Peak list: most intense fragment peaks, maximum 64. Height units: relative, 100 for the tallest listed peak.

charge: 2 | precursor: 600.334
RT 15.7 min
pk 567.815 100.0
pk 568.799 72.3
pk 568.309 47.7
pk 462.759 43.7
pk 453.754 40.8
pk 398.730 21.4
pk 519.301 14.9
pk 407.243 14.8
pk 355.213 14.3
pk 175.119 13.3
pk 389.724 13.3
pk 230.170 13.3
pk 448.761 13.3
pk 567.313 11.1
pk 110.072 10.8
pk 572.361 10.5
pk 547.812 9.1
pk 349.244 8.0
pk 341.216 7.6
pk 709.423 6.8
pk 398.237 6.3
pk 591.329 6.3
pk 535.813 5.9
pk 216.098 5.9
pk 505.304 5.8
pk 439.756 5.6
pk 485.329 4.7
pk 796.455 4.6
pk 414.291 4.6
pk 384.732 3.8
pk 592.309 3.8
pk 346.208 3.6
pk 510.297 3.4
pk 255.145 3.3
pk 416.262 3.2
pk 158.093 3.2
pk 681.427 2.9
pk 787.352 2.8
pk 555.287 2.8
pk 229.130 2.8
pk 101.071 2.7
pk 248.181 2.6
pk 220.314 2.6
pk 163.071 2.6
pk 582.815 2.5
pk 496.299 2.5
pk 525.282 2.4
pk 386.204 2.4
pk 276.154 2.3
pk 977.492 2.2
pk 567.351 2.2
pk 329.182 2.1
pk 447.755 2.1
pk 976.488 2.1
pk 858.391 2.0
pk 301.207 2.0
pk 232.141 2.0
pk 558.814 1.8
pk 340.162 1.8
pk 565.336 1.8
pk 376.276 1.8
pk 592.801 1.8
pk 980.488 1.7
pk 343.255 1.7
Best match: [+229.1629]-AIASHSQLGS (99%)
Elemental formula: C48[13C]4H87N14[15N]O17 | Bond coverage: 9 of 9 | Measured neutral mass: 1198.653 Da | Cleavage: one end was not made by the enzyme
Assignments:
163.071 y2+
276.154 y3+
301.207 b1+
414.291 b2+
485.329 b3+
572.361 b4+
709.423 b5+
355.213 b5++
796.455 b6+
398.730 b6++
462.759 b7++
519.301 b8++
547.812 b9++
386.204 y4-H2O+
346.208 b5-H2O++
389.724 b6-H2O++
453.754 b7-H2O++
510.297 b8-H2O++
681.427 a5+
591.329 p-H2O++
329.182 int. SQL
101.071 imm. Q
110.072 imm. H
230.170 cleaved tag

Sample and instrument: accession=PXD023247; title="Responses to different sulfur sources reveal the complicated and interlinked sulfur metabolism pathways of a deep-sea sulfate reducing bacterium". This sample is of Oceanidesulfovibrio marinus origin. Protease: trypsin. Run on Q Exactive Plus, fragmented with HCD.